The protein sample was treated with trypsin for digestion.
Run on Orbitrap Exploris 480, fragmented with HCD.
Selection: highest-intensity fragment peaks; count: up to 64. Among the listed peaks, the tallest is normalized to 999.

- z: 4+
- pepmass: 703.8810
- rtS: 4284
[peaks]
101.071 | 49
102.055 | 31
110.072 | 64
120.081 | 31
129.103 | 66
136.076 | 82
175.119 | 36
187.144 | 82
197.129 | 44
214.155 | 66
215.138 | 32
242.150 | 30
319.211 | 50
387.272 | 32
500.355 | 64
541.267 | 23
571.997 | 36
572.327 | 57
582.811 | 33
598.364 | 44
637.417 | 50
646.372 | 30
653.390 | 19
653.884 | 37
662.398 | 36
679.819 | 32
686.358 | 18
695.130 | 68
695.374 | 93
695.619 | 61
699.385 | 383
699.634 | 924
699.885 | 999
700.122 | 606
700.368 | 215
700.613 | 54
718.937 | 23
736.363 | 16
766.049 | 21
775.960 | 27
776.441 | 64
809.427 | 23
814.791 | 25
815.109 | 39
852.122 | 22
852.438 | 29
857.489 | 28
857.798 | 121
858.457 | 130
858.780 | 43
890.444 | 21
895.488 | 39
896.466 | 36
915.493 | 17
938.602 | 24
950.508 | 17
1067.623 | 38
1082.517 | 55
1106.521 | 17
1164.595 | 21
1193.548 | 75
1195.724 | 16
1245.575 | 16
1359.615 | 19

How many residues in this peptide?
The peptide has 24 residues.

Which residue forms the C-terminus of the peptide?
R, arginine.

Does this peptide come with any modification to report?
No, none to report.

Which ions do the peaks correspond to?
- a1, 101.071
- imm E, 102.055
- imm H, 110.072
- imm Y, 136.076
- y1, 175.119
- internal TL-CO, 187.144
- internal TL-H2O, 197.129
- a2, 214.155
- internal TL, 215.138
- b2, 242.150
- y5²⁺, 319.211
- y3, 387.272
- y4, 500.355
- b10-H2O²⁺, 541.267
- y14³⁺, 571.997
- y14³⁺ iso1, 572.327
- y10²⁺, 598.364
- y5, 637.417
- y11-H2O²⁺, 653.390
- y11-NH3²⁺, 653.884
- y11²⁺, 662.398
- b12-H2O²⁺, 679.819
- parent-H2O⁴⁺, 699.385
- parent-NH3⁴⁺, 699.634
- parent-NH3⁴⁺ iso1, 699.885
- y12²⁺, 718.937
- b13-H2O²⁺, 736.363
- y13²⁺, 775.960
- y20³⁺, 776.441
- b21³⁺, 809.427
- y21³⁺, 814.791
- y14²⁺, 857.489
- y22³⁺, 857.798
- y23³⁺, 895.488
- y16²⁺, 950.508
- y9, 1067.623
- b10-NH3, 1082.517
- y10, 1195.724
- b11-NH3, 1245.575
- b12-NH3, 1359.615

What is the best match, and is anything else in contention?
  QLEDGRTLADYNIQKESTLHLVLR (0.85)
  QLEDGRTLADYNIQKESTLHLVIR (0.15)

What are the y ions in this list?
y1, y3, y4, y5, y9, y10, y11, y12, y13, y14, y16, y20, y21, y22 and y23.

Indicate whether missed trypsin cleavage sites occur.
The number of missed sites is 2: after R6 and K15.

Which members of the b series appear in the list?
b2 and b21.

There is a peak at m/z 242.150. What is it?
At m/z 242.150 the ion is b2, which denotes the first 2 residues (QL), charge 1+.